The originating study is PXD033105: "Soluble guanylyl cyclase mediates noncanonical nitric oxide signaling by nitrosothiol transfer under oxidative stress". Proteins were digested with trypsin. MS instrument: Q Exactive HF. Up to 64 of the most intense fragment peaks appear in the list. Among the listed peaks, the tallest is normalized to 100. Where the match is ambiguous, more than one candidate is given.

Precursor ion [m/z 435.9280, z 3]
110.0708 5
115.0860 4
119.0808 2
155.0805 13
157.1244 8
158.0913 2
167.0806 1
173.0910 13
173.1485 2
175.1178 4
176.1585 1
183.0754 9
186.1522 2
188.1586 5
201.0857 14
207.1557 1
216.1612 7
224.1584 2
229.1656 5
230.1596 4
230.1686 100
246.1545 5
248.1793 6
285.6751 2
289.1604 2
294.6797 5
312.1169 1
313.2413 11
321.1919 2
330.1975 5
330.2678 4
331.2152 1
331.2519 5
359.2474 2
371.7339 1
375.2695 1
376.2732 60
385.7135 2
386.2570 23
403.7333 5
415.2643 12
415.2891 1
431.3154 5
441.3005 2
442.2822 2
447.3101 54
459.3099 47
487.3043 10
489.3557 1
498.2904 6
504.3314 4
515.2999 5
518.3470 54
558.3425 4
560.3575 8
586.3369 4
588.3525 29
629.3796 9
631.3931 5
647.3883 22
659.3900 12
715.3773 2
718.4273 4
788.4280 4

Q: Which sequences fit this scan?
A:
1. TK(+229.16)EAEAAK(+229.16) [99%]

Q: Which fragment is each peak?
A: tag ion = 230.17, y1 = 376.27, y2 = 447.31, y3 = 518.35, b2 = 459.31, b3 = 588.35, y4 = 647.39, internal EA = 201.09, internal EA-CO = 173.09, b4 = 659.39, internal K(+229.16)E = 487.30, internal EA-H2O = 183.08, y4-H2O = 629.38, a3 = 560.36, a4 = 631.39, b3 2+ = 294.68, a2 = 431.32, b4 2+ = 330.20, b5 = 788.43, y5 = 718.43, internal K(+229.16)EA = 558.34, b2 2+ = 230.16, b2-NH3 = 442.28, b4-H2O 2+ = 321.19, y1-NH3 = 359.25, b3-H2O 2+ = 285.68, b5-H2O 2+ = 385.71, y2 2+ = 224.16, b2-H2O = 441.30

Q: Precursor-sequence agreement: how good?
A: A theoretical m/z of 435.9308 puts the error at -6.4 ppm.